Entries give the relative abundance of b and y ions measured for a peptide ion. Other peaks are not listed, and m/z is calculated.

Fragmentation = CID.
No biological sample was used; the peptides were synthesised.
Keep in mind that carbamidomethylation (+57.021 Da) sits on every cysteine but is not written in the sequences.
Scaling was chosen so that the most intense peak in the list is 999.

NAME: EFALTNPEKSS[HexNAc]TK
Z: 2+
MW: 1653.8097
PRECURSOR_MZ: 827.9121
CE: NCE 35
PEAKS
- 277.1183 | 120 "b(2)"
- 348.1554 | 430 "b(3)"
- 441.7244 | 789 "y(6)++"
- 461.2395 | 280 "b(4)"
- 515.7639 | 80 "b(9)++"
- 538.2719 | 130 "y(3)"
- 547.2722 | 40 "y(8)++"
- 559.2798 | 549 "b(10)++"
- 562.2871 | 260 "b(5)"
- 597.7961 | 70 "y(9)++"
- 625.3039 | 639 "y(4)"
- 654.3381 | 230 "y(10)++"
- 676.3301 | 470 "b(6)"
- 689.8566 | 370 "y(11)++"
- 704.3356 | 10 "b(11)++"
- 753.3989 | 669 "y(5)"
- 754.8594 | 270 "b(12)++"
- 763.3909 | 999 "y(12)++"
- 773.3828 | 320 "b(7)"
- 882.4415 | 70 "y(6)"
- 902.4254 | 549 "b(8)"
- 979.4943 | 729 "y(7)"
- 1030.5204 | 240 "b(9)"
- 1093.5371 | 480 "y(8)"
- 1117.5524 | 150 "b(10)"
- 1194.5848 | 440 "y(9)"
- 1307.6689 | 160 "y(10)"
- 1378.7061 | 110 "y(11)"
- 1407.6638 | 50 "b(11)"
- 1508.7115 | 130 "b(12)"

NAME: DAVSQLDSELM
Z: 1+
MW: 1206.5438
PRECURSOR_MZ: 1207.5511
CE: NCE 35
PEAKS
- 501.2303 | 10 "b(5)"
- 614.3144 | 90 "b(6)"
- 707.3280 | 40 "y(6)"
- 729.3414 | 80 "b(7)"
- 816.3734 | 70 "b(8)"
- 835.3866 | 30 "y(7)"
- 922.4186 | 80 "y(8)"
- 945.4160 | 589 "b(9)"
- 1021.4871 | 20 "y(9)"
- 1058.5000 | 999 "b(10)"

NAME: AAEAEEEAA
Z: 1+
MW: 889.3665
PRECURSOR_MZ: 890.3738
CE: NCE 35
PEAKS
- 343.1612 | 40 "b(4)"
- 472.2038 | 30 "b(5)"
- 548.2198 | 30 "y(5)"
- 601.2464 | 70 "b(6)"
- 730.2890 | 100 "b(7)"
- 748.2996 | 50 "y(7)"
- 801.3261 | 999 "b(8)"

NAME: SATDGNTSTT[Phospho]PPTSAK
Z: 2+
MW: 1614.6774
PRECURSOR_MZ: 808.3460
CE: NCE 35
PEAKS
- 305.1819 | 40 "y(3)"
- 375.1510 | 40 "b(4)"
- 406.2296 | 40 "y(4)"
- 485.2181 | 20 "y(9)++"
- 503.2824 | 50 "y(5)"
- 546.2155 | 40 "b(6)"
- 600.3351 | 999 "y(6)"
- 621.2741 | 70 "y(12)++"
- 647.2631 | 60 "b(7)"
- 678.7876 | 50 "y(13)++"
- 729.3114 | 190 "y(14)++"
- 734.2952 | 20 "b(8)"
- 764.8300 | 90 "y(15)++"
- 781.3492 | 50 "y(7)"
- 835.3428 | 20 "b(9)"
- 882.3969 | 110 "y(8)"
- 969.4289 | 330 "y(9)"
- 1016.3568 | 80 "b(10)"
- 1070.4766 | 90 "y(10)"
- 1184.5195 | 40 "y(11)"
- 1210.4624 | 10 "b(12)"
- 1241.5409 | 80 "y(12)"
- 1311.5100 | 10 "b(13)"
- 1356.5679 | 10 "y(13)"
- 1398.5421 | 10 "b(14)"
- 1469.5792 | 20 "b(15)"

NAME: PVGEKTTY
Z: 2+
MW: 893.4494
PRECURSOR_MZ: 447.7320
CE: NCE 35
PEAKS
- 182.0812 | 80 "y(1)"
- 197.1284 | 240 "b(2)"
- 254.1499 | 10 "b(3)"
- 283.1288 | 40 "y(2)"
- 357.1951 | 60 "b(7)++"
- 383.1925 | 40 "b(4)"
- 384.1765 | 20 "y(3)"
- 399.2056 | 10 "y(7)++"
- 511.2875 | 50 "b(5)"
- 512.2715 | 50 "y(4)"
- 612.3351 | 20 "b(6)"
- 641.3141 | 20 "y(5)"
- 698.3356 | 999 "y(6)"
- 713.3828 | 90 "b(7)"
- 797.4039 | 130 "y(7)"

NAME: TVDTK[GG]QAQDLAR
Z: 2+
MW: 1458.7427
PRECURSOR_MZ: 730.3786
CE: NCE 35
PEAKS
- 246.1561 | 70 "y(2)"
- 316.1503 | 20 "b(3)"
- 359.2401 | 160 "y(3)"
- 417.1980 | 30 "b(4)"
- 474.2671 | 270 "y(4)"
- 522.2833 | 140 "y(8)++"
- 572.8071 | 470 "y(9)++"
- 602.3256 | 310 "y(5)"
- 630.3206 | 959 "y(10)++"
- 659.3359 | 140 "b(5)"
- 673.3628 | 999 "y(6)"
- 679.8548 | 40 "y(11)++"
- 787.3945 | 110 "b(6)"
- 801.4213 | 500 "y(7)"
- 858.4316 | 100 "b(7)"
- 986.4902 | 100 "b(8)"
- 1043.5592 | 150 "y(8)"
- 1101.5171 | 80 "b(9)"
- 1144.6069 | 70 "y(9)"
- 1214.6012 | 70 "b(10)"
- 1259.6339 | 120 "y(10)"
- 1285.6383 | 100 "b(11)"

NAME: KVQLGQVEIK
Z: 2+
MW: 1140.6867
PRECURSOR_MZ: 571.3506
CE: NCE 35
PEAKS
- 228.1707 | 120 "b(2)"
- 260.1969 | 460 "y(2)"
- 356.2292 | 60 "b(3)"
- 389.2395 | 80 "y(3)"
- 441.7558 | 40 "b(8)++"
- 457.7689 | 20 "y(8)++"
- 469.3133 | 130 "b(4)"
- 488.3079 | 70 "y(4)"
- 498.2979 | 20 "b(9)++"
- 507.3031 | 50 "y(9)++"
- 526.3348 | 60 "b(5)"
- 616.3665 | 40 "y(5)"
- 654.3933 | 50 "b(6)"
- 673.3879 | 589 "y(6)"
- 753.4617 | 120 "b(7)"
- 786.4720 | 490 "y(7)"
- 882.5043 | 999 "b(8)"
- 914.5306 | 619 "y(8)"
- 995.5884 | 330 "b(9)"
- 1013.5990 | 619 "y(9)"

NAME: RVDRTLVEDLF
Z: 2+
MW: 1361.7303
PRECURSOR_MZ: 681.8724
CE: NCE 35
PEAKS
- 371.2037 | 80 "b(3)"
- 420.7561 | 30 "b(7)++"
- 485.2774 | 130 "b(8)++"
- 527.3049 | 20 "b(4)"
- 542.7909 | 999 "b(9)++"
- 554.2877 | 20 "y(9)++"
- 599.3329 | 110 "b(10)++"
- 628.3525 | 20 "b(5)"
- 992.5411 | 80 "y(8)"